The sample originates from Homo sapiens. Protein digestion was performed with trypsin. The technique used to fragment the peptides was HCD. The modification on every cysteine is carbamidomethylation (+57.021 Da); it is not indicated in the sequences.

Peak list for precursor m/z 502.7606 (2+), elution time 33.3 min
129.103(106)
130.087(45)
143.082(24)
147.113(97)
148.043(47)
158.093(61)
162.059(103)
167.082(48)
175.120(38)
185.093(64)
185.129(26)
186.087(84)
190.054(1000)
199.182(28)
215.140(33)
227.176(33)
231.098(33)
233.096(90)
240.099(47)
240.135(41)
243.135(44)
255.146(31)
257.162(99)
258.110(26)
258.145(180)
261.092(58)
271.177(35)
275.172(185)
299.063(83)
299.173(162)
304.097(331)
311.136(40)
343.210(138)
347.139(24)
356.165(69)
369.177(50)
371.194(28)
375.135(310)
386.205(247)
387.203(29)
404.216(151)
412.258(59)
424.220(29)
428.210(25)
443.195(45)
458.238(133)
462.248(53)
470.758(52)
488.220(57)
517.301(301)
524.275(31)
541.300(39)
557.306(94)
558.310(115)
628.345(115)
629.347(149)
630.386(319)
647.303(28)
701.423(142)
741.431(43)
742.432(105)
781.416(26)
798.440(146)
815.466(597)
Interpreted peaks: 129.10 y1-18, 130.09 y1-17, 147.11 y1, 158.09 internal NA-28, 162.06 a1, 185.13 internal AL, 186.09 internal NA, 190.05 b1, 199.18 internal LL-28, 215.14 internal LE-28, 227.18 internal LL, 240.10 b2-64, 243.14 internal LE, 257.16 y2-18, 258.11 internal EQ, 258.15 y2-17, 275.17 y2, 299.17 internal NAL, 304.10 b2, 311.14 b3-64, 347.14 a3, 371.19 internal LEQ, 375.14 b3, 386.21 y3-18, 404.22 y3, 412.26 internal NALL, 424.22 b4-64, 470.76 parent-64^2+, 488.22 b4, 517.30 y4, 630.39 y5, 701.42 y6, 798.44 y7-17, 815.47 y7
ID: (ac)-M(ox)NALLEQK
Confidence in the match: 99%
Chemical formula: C42H73N11O15S; Monoisotopic mass: 1003.5008 Da; Cleavages seen: 7 of 7; From protein: Ankyrin repeat domain-containing protein 40 (ANKRD40, Q6AI12); Precursor neutral mass: 1003.507 Da; Residues the ladder does not order: none